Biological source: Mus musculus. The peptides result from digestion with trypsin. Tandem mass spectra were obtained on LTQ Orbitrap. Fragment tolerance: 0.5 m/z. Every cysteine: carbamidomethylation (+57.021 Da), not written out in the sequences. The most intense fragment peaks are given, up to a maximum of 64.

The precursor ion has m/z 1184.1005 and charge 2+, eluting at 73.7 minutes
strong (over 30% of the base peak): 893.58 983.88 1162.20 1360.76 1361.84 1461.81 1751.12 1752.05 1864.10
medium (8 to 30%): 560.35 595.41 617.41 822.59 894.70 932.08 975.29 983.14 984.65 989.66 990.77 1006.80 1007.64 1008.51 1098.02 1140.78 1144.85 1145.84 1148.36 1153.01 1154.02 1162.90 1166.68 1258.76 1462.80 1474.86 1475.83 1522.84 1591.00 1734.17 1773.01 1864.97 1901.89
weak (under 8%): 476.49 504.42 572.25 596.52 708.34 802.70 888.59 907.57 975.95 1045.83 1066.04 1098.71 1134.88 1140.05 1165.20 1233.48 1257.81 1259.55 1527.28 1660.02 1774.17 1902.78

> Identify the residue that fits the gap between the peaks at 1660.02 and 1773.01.
The observed gap, 112.99, agrees with the residue mass of leucine or isoleucine (L/I), 113.08.

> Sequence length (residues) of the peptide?
The peptide has 21 residues.

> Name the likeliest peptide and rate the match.
1. YGALVICETPEQIANLEEVGR(+6.02) [99%]

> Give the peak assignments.
  595.41 y5
  708.34 y6 +L
  822.59 y7 +N
  893.58 y8 +A
  1006.80 y9 +I
  1134.88 y10 +Q
  1360.76 y12 +PE
  1461.81 y13 +T
  1591.00 y14 +E
  1751.12 y15 +C
  1864.10 y16 +I
  504.42 b5
  617.41 b6 +I
  1007.64 b9 +CET
  1233.48 b11 +PE
  1474.86 b13 +QI
  1660.02 b15 +AN
  1773.01 b16 +L
  1901.89 b17 +E
  888.59 b8-18
  476.49 a5
  989.66 b9-18 or y9-17
  894.70 y8 iso1
  1008.51 b9 iso1
  1462.80 y13 iso1
  1475.83 b13 iso1
  1752.05 y15 iso1
  1774.17 b16 iso1
  1864.97 y16 iso1
  1902.78 b17 iso1